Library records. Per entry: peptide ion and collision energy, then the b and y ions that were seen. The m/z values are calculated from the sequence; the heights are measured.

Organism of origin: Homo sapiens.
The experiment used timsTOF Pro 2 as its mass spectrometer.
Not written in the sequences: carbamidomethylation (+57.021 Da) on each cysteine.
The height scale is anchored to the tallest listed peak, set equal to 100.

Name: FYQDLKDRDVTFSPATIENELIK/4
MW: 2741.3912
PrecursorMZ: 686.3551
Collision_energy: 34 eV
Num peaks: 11
554.225 72 b4
564.319 13 y10²⁺
591.283 66 b9²⁺
616.366 28 y5
667.309 28 b5
691.341 46 b11²⁺
745.409 12 y6
808.391 74 b13²⁺
942.960 86 b16²⁺
959.541 100 y8
1030.578 64 y9

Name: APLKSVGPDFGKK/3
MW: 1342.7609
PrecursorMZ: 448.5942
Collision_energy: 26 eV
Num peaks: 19
275.208 36 y2
327.203 40 b7²⁺
332.229 12 y3
346.192 100 y6²⁺
374.703 45 y7²⁺
433.243 28 b9²⁺
467.753 15 y9²⁺
479.298 48 y4
497.308 32 b5
531.801 91 y10²⁺
588.343 42 y11²⁺
594.325 82 y5
636.869 48 y12²⁺
653.398 21 b7
691.377 20 y6
748.399 55 y7
847.467 15 y8
934.499 25 y9
1062.594 36 y10

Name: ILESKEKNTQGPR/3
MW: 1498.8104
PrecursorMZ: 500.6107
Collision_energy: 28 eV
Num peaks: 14
227.175 79 b2
272.172 51 y2
329.193 22 y3
457.252 34 y4
529.291 11 y9²⁺
558.299 11 y5
572.807 49 y10²⁺
586.320 45 b10²⁺
637.328 75 y11²⁺
672.342 83 y6
693.870 79 y12²⁺
800.437 29 y7
929.480 100 y8
1144.607 35 y10

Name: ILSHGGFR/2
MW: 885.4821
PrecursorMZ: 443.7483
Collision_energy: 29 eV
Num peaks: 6
379.209 30 y3
436.230 100 y4
508.288 13 b5
573.289 86 y5
660.321 42 y6
773.405 18 y7

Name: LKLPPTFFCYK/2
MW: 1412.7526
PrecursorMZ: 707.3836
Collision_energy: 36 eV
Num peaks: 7
242.186 30 b2
355.270 40 b3
617.275 38 y4
865.391 45 y6
962.444 23 y7
1059.497 100 y8
1172.581 58 y9

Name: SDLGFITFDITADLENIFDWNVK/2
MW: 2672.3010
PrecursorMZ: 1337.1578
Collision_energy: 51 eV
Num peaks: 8
520.240 100 b5
633.324 60 b6
881.440 26 b8
996.467 52 b9
1035.526 76 y8
1277.652 24 y10
1281.636 29 b12
1396.663 64 b13

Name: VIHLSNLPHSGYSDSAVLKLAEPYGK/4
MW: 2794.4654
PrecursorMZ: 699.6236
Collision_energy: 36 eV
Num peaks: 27
350.219 48 b3
367.198 30 y3
389.211 38 y7²⁺
463.303 33 b4
464.250 91 y4
506.290 46 b9²⁺
509.800 14 y9²⁺
559.334 30 y10²⁺
578.317 81 b11²⁺
593.293 33 y5
638.369 56 y12²⁺
659.849 47 b12²⁺
664.330 14 y6
664.378 46 b6
703.365 35 b13²⁺
760.878 78 b14²⁺
777.414 56 y7
777.462 28 b7
839.913 85 b16²⁺
892.957 56 y17²⁺
905.509 14 y8
945.989 57 b18²⁺
961.486 53 y18²⁺
1010.013 43 y19²⁺
1098.605 28 b10
1167.092 100 y22²⁺
1223.634 32 y23²⁺

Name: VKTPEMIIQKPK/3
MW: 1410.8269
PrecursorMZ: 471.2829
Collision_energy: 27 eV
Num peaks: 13
244.166 13 y2
329.218 100 b3
372.261 96 y3
493.789 32 y8²⁺
500.319 43 y4
542.315 16 y9²⁺
555.314 61 b5
592.839 36 y10²⁺
613.403 83 y5
686.354 63 b6
726.487 76 y6
857.528 72 y7
1083.623 34 y9

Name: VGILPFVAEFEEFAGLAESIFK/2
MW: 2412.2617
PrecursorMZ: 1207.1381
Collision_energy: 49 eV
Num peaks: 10
623.340 100 y5
694.377 17 y6
797.492 20 b8
864.483 98 y8
926.535 18 b9
1073.603 42 b10
1202.646 18 b11
1340.673 64 y12
1487.742 56 y13
1616.784 59 y14

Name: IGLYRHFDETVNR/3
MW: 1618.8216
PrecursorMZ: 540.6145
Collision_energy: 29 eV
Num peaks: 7
388.230 64 y3
489.278 46 y4
501.761 52 b8²⁺
618.321 49 y5
668.823 40 y10²⁺
725.365 56 y11²⁺
753.876 100 y12²⁺

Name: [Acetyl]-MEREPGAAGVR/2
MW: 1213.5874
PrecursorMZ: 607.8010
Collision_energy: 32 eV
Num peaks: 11
402.246 54 y4
459.202 32 b3
473.283 65 y5
530.305 52 y6
588.245 93 b4
627.357 100 y7
756.400 71 y8
813.356 73 b7
884.393 60 b8
941.415 30 b9
1040.483 13 b10

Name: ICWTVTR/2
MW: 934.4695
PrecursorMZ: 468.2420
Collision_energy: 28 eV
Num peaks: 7
274.122 9 b2
276.167 44 y2
375.235 8 y3
460.201 15 b3
476.283 33 y4
662.362 100 y5
822.393 56 y6

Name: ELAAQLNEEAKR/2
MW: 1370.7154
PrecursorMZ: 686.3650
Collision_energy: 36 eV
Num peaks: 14
303.214 48 y2
314.171 72 b3
374.251 48 y3
385.208 42 b4
503.294 46 y4
513.267 88 b5
626.351 44 b6
632.336 20 y5
740.394 40 b7
746.379 80 y6
859.463 40 y7
987.522 100 y8
1058.559 64 y9
1129.596 48 y10